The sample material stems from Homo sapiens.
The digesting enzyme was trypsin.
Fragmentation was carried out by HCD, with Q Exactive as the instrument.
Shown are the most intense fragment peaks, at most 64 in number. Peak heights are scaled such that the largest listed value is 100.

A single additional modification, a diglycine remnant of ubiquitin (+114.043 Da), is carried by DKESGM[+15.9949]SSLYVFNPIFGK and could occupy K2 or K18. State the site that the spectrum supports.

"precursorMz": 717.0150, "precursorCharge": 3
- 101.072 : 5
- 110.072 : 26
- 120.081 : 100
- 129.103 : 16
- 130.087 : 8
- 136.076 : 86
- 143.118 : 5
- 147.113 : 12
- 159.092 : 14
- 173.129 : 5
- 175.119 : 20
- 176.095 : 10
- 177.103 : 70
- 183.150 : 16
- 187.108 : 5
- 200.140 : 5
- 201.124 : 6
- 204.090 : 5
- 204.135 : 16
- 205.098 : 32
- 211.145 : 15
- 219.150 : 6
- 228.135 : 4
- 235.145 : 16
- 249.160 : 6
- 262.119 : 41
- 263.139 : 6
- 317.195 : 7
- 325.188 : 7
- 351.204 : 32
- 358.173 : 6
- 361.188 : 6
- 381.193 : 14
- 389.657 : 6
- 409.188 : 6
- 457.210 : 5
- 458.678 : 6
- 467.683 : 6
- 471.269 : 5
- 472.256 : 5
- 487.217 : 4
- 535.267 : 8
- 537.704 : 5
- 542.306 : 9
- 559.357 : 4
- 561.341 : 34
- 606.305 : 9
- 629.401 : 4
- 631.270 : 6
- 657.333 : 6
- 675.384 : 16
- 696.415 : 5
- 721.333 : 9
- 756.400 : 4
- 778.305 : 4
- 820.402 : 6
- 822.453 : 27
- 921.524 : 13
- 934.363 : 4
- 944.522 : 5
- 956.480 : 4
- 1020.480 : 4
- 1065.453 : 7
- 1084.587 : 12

The assignment to K2 agrees with y3 at 351.204, y5 at 561.341 and y7 at 822.453, while the assignment to K18 does not. It is on K2, making the peptide DK[+114.0429]ESGM[+15.9949]SSLYVFNPIFGK.

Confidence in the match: 0.99
Interpreted peaks:
120.081	immonium F
136.076	immonium Y
177.103	int(FG-CO)
262.119	int(FN)
561.341	y5
205.098	int(FG)
351.204	y3
822.453	y7
204.135	y2
675.384	y6
183.150	int(PI-CO)
235.145	int(YV-CO)
129.103	y1-H2O
211.145	int(PI)
921.524	y8
1084.587	y9
147.113	y1
130.087	y1-NH3
1065.453	b9
325.188	int(NPI)
361.188	int(VFN)
201.124	int(SL)
263.139	int(YV)
389.657	b6++
631.270	b5
358.173	b2
467.683	b8-H2O++
173.129	int(SL-CO)
472.256	int(FNPI)
187.108	y2-NH3
778.305	b6
934.363	b8-H2O
487.217	b3